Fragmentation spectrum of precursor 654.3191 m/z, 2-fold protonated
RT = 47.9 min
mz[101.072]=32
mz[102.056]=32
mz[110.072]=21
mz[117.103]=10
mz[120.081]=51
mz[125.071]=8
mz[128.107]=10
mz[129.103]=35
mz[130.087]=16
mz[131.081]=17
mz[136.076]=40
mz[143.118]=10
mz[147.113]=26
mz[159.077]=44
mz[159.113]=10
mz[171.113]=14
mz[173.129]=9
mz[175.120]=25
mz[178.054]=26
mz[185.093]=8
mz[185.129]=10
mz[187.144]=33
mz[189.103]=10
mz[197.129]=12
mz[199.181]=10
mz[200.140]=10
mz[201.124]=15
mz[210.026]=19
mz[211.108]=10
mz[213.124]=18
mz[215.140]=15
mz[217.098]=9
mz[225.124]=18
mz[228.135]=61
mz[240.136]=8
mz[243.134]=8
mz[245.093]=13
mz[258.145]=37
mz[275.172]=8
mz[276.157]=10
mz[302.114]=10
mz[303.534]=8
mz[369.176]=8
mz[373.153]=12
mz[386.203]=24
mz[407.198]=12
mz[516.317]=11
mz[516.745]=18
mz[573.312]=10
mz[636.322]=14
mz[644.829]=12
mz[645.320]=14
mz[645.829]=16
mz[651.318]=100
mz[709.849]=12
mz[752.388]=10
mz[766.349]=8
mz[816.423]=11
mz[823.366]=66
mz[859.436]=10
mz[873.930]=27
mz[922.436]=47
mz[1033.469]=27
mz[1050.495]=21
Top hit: SAVQVGDPFMEK
ID confidence: almost certain, 99%
Molecular formula: C57H90N14O19S; Precursor mass error: +0.7 ppm; Matched intensity: 58%; Neutral mass: 1306.624 Da
Interpreted peaks: y1+ at 147.113; y2+ at 276.157; y3+ at 407.198; y5+ at 651.318; y6+ at 766.349; y7+ at 823.366; y8+ at 922.436; y9+ at 1050.495; b2+ at 159.077; b3+ at 258.145; b4+ at 386.203; y1-H2O+ at 129.103; y1-NH3+ at 130.087; y9-NH3+ at 1033.469; y9-H2O++ at 516.745; b3-H2O+ at 240.136; b4-NH3+ at 369.176; a2+ at 131.081; prec-H2O++ at 645.320; int AV-CO at 143.118; int AV at 171.113; int VQ-CO at 200.140; int VQ at 228.135; imm Q at 101.072; imm E at 102.056; imm F at 120.081

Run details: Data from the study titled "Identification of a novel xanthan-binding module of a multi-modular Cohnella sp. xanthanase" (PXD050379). The sample was obtained from Cohnella sp. Sample details: strain: 56 VKM B-36720; genome: JAZDQE000000000; material: culture supernatant (secretome); extract: in-gel tryptic digest. Cleavage enzyme: trypsin. Recorded with HCD fragmentation (instrument: Q Exactive HF).